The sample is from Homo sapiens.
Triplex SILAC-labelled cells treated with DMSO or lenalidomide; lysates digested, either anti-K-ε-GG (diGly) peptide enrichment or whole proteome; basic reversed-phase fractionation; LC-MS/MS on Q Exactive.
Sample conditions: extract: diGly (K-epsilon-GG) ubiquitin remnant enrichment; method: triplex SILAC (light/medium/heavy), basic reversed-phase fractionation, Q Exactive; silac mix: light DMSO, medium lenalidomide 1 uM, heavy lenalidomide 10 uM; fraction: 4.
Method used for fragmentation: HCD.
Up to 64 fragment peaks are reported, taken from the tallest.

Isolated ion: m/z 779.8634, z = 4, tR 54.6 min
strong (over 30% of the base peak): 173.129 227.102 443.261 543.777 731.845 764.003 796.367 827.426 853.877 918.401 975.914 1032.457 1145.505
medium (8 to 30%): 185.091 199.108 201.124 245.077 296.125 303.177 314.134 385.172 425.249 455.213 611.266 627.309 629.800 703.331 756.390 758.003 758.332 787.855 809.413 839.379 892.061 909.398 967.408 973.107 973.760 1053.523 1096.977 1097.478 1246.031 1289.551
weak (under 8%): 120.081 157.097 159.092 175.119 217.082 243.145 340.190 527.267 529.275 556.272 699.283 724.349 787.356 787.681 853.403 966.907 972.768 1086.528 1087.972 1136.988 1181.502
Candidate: LSLKPSEAPELDEDEGFGDWSQRPEQR with an M+1 precursor
Estimated confidence: 90%
Modified residues: none | Theoretical neutral mass: 3114.4530 Da | Matched intensity: 71% | Cleavages seen: 17 of 26 | Protein's organism: Homo sapiens | Observed mass: 3115.424 Da (M+1 peak) | Order not fixed by the main ion series: L1-S2, L3-K4, P5-E7, G18-D19, W20-R23, P24-E25
Ion assignments:
175.119,y1
303.177,y2
529.275,y4
543.777,y8++
629.800,y10++
703.331,y11++
731.845,y12++
796.367,y13++
853.877,y14++
918.401,y15++
975.914,y16++
1032.457,y17++
1096.977,y18++
1145.505,y19++
764.003,y19+++
787.681,y20+++
892.061,y23+++
201.124,b2
787.356,y13-H2O++
787.855,y13-NH3++
909.398,y15-H2O++
966.907,y16-H2O++
967.408,y16-NH3++
1087.972,y18-H2O++
1136.988,y19-NH3++
173.129,a2
157.097,internal-PS-CO
185.091,internal-PS
199.108,internal-PE-CO
217.082,internal-SE
227.102,internal-PE
245.077,internal-DE
296.125,internal-PSE-H2O
314.134,internal-PSE
385.172,internal-PSEA
455.213,internal-PELD
611.266,internal-PSEAPE
699.283,internal-PELDED
120.081,imm(F)
159.092,imm(W)
1097.478,y18++ isotope